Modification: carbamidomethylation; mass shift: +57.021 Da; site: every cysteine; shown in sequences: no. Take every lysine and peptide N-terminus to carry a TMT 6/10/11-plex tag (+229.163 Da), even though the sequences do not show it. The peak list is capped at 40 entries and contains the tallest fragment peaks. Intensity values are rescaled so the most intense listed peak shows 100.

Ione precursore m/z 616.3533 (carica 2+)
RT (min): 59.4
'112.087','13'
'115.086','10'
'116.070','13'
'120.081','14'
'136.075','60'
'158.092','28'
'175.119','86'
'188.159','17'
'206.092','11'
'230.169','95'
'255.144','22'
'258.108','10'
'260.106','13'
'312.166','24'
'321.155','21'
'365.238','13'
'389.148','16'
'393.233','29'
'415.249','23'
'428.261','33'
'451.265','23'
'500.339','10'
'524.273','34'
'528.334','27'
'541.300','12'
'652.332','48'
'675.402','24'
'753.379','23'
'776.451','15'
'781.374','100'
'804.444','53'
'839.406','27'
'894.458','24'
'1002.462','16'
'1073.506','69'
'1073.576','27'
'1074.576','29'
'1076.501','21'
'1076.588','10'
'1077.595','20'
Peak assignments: 175.119 y1 +R; 428.261 y4 +VGP; 415.249 b2 +GQ; 528.334 b3 +I; 675.402 b4 +F; 804.444 b5 +E; 158.092 y1-NH3; 255.144 y2-NH3; 312.166 y3-NH3; 500.339 a3; 776.451 a5; 112.087 imm(R-NH3); 120.081 imm(F); 230.169 cleaved tag
Leading candidate: GQIFEVGPR (99%)
Modified residues: only the fixed ones | Formula: C53[13C]4H91N14[15N]O15 | Intensity explained: 40% | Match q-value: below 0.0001 | Residues the ladder does not order: G1-Q2, V6-P8

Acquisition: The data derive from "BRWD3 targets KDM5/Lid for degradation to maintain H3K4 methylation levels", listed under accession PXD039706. The sample analysed here came from Drosophila melanogaster. Experimental condition: material: embryos; time: 18-24 h after egg laying; extract: anti-HA immunoprecipitation; mixed conditions: BRWD3-HA IP and Oregon-R control IP, 3 replicates each. Digestion protease: trypsin. Instrument: Orbitrap Fusion (fragmentation by HCD).